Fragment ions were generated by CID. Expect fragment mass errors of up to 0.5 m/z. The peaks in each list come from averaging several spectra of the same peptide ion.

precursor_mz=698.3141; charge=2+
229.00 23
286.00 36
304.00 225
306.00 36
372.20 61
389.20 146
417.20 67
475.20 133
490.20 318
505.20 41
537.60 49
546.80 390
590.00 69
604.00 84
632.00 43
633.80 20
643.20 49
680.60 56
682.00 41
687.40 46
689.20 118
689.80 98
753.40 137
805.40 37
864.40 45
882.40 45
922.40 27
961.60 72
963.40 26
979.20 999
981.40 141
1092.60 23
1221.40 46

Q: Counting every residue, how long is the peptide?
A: The peptide has 12 residues.

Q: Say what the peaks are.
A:
mz,ion
286.00,b3-H2O
304.00,b3
389.20,a4
417.20,b4
475.20,y4
490.20,y8²⁺
546.80,y9²⁺
590.00,y5
604.00,y10²⁺
643.20,b6
689.20,precursor-H2O²⁺
753.40,y6
864.40,y7-H2O
882.40,y7
979.20,y8
1092.60,y9
1221.40,b11

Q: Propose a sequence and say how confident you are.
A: GMDIPEYDGKDR (99%)

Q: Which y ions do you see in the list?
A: y4, y5, y6, y7, y8, y9 and y10.